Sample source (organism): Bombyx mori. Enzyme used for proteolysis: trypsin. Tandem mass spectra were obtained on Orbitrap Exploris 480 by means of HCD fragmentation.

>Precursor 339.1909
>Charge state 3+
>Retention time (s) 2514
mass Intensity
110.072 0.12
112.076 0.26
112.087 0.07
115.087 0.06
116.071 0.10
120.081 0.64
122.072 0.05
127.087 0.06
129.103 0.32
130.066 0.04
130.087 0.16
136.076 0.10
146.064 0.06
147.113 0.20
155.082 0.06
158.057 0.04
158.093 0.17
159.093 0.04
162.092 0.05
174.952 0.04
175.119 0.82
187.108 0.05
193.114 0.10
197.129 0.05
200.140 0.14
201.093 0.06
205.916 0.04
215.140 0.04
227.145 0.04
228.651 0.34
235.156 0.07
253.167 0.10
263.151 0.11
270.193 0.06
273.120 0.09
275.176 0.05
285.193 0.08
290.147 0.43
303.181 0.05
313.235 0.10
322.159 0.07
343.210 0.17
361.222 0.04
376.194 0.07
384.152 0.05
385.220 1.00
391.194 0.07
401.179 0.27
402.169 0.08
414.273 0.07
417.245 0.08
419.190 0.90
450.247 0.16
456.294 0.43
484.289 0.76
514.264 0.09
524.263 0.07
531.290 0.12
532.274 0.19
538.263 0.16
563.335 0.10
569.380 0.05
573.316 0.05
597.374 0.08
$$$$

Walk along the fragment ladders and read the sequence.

Neutral mass 1014.551 Da (precursor m/z 339.1909, 3+).

y series, C-terminal end first, starting from the mass of water plus a proton (19.018):
y1 175.119: +156.101 = R
y2 290.147: +115.028 = D
y3 419.190: +129.043 = E
y4 532.274: +113.084 = L/I
The gap from the last y ion to the whole peptide (MH+) is 483.28, which corresponds to a gap, not read here

b ions: N-terminus first, starting mass one proton (1.007):
b2 270.193: +269.186 = possibly L/I + R (order not shown)
b3 385.220: +115.027 = D
b4 484.289: +99.069 = V
b5 597.374: +113.085 = L/I
Step from the final b ion to the whole peptide (MH+ - H2O): 400.17 = a gap, not read here

These singly charged ions give only part of the sequence: [269.186]DVLEDR. Read L as L or I.

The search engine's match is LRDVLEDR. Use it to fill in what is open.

269.186: LR, 269.185 by calculation
Whole peptide: calculated 1014.546 Da, measured 1014.551.

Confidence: almost certain
Peaks accounted for: 112.09 immonium R-NH3 | 127.09 b2-NH3++ | 158.09 y1-NH3 | 175.12 y1 | 193.11 b3++ | 201.09 y3-H2O++ | 253.17 b2-NH3 | 270.19 b2 | 273.12 y2-NH3 | 290.15 y2 | 385.22 b3 | 401.18 y3-H2O | 419.19 y3 | 456.29 a4 | 484.29 b4 | 514.26 y4-H2O | 532.27 y4 | 569.38 a5 | 597.37 b5